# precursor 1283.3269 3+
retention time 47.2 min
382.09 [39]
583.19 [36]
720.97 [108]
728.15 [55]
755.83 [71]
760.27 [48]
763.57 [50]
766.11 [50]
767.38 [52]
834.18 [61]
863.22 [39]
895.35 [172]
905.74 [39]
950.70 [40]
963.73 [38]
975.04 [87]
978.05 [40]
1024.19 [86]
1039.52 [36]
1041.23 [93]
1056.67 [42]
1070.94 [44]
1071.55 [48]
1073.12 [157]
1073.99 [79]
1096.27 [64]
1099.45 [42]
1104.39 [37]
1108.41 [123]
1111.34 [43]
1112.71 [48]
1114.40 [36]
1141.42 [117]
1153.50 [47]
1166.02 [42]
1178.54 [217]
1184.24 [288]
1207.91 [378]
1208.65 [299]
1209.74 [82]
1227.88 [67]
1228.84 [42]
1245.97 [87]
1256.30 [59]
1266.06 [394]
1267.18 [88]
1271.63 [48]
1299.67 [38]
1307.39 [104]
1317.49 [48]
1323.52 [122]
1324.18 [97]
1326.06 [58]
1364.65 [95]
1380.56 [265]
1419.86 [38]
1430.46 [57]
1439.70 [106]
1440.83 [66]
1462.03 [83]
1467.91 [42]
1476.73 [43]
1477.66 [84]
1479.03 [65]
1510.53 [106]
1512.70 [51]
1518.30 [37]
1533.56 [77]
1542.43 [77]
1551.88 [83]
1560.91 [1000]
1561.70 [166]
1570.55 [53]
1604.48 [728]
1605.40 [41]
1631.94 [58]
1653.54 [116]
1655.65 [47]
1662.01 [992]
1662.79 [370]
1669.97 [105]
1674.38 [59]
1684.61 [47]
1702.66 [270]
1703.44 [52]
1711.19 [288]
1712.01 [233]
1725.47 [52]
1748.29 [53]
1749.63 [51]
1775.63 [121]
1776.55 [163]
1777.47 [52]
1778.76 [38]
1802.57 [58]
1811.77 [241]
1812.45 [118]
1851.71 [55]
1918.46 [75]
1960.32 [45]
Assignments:
895.35,y9
1439.70,y14
1510.53,y15 +A
1073.12,y20(2+)
1166.02,y22(2+) +AD
1266.06,y24(2+) +LS
1323.52,y25(2+) +D
1380.56,y26(2+) +L
1462.03,y27(2+) +Y
975.04,y27(3+)
1560.91,y29(2+) +PT
1604.48,y30(2+) +S
1662.01,y31(2+) +D
1108.41,y31(3+)
1711.19,y32(2+) +V
1141.42,y32(3+)
1775.63,y33(2+) +E
1811.77,y34(2+) +A
1207.91,y34(3+)
1245.97,y35(3+) +I
1317.49,b12
1419.86,b26(2+)
1477.66,b27(2+) +D
1851.71,b35(2+)
1551.88,y29-H2O(2+)
1071.55,b10-H2O
1299.67,b12-H2O
1041.23,y29(3+) or b29-H2O(3+)
1440.83,y14 M+1
Leading candidate: LIAEVDSPTYLDLSADKETLYAISKTDEGGGITSFK (confidence 99%)
Modifications: none
Formula: C171H271N39O61
Monoisotopic mass: 3846.9303 Da
Bond coverage: 18 of 35
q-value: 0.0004
From protein: 6-phosphogluconolactonase (C8U37_105129, A0A2T5IN36)
Location: 35-70
Taxon: Trichococcus patagoniensis
Measured neutral mass: 3846.959 Da
Order not shown by the fragments: P8-T9, L13-S14, A15-D16, K17-Y21, I23-T26, E28-F35

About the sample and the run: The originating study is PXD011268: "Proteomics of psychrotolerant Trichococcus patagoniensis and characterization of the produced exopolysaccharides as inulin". Organism of origin: Trichococcus patagoniensis. Conditions of this sample: strain: DSM 18806T; material: cells; treatment: growth at 30 °C; extract: French press lysate, in-gel tryptic digest; fraction: gel slice c. Peptides were produced with trypsin as the protease. Spectra were acquired by CID fragmentation; the instrument was LTQ Orbitrap. The fragment scans are low resolution (about ±0.5 m/z).